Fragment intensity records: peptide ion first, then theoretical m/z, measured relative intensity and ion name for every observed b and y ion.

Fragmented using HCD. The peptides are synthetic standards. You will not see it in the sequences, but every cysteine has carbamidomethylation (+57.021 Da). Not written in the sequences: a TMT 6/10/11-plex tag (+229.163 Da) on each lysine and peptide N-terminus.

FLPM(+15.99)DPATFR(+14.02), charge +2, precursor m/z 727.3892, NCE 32
(189.135, 120) (y1) / (336.203, 20) (y2) / (377.239, 370) (b1) / (482.731, 20) (y8(2+)) / (490.323, 440) (b2)
(605.341, 999) (y5) / (720.367, 80) (y6) / (734.411, 10) (b4) / (849.438, 140) (b5) / (964.456, 60) (y8)
(1077.540, 10) (y9)

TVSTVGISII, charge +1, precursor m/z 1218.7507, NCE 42
(331.218, 999) (b1) / (430.286, 539) (b2) / (517.318, 869) (b3) / (618.366, 699) (b4) / (717.434, 270) (b5)
(774.456, 440) (b6) / (887.540, 90) (b7)

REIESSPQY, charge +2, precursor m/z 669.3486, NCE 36
(182.081, 140) (y1) / (310.140, 140) (y2) / (379.224, 340) (b4(2+)) / (386.271, 140) (b1) / (407.193, 569) (y3)
(422.740, 230) (b5(2+)) / (466.256, 559) (b6(2+)) / (494.225, 50) (y4) / (514.782, 360) (b7(2+)) / (578.812, 999) (b8(2+))
(628.398, 70) (b3) / (757.441, 360) (b4) / (844.473, 220) (b5) / (931.505, 779) (b6) / (1028.557, 30) (b7)
(1156.616, 130) (b8)